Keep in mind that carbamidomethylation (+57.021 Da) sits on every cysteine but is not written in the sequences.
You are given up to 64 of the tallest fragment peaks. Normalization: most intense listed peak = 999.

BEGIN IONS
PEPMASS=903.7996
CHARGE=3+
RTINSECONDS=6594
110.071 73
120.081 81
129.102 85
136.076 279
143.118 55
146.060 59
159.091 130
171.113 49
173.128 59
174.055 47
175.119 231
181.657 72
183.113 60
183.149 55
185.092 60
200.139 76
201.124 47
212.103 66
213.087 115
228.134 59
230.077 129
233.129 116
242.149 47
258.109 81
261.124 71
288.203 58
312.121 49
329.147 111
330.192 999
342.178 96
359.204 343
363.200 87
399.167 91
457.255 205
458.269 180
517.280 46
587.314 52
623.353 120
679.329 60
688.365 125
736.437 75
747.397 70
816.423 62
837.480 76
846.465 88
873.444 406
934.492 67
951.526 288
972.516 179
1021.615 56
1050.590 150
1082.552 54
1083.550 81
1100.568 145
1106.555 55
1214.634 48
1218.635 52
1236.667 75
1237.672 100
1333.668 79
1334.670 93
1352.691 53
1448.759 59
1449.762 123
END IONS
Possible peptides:
1) KTVW[+3.9949]EVVSDGLDYIQVGQTEVPSR - likely, 80%
2) another sequence or form - unlikely, 20%
Neutral mass: 2708.377 Da
Identified fragments: {"y8+": 873.444, "y3+": 359.204, "Imm-Y": 136.076, "y1+": 175.119, "y4+": 458.269, "y9+": 972.516, "y10+": 1100.568, "Imm-W": 159.091, "y6+": 688.365, "y3-NH3+": 342.178, "b12+ isotope": 1334.670, "b7+": 846.465, "y10-NH3+": 1083.550, "b12+": 1333.668, "b6+": 747.397, "y7+": 816.423, "y10-H2O+": 1082.552, "y5+": 587.314, "b11+": 1218.635}

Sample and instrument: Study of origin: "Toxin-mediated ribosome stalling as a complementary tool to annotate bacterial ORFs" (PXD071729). Species sampled: Mycobacterium tuberculosis H37Rv. Digested with trypsin. Measured on Orbitrap Eclipse.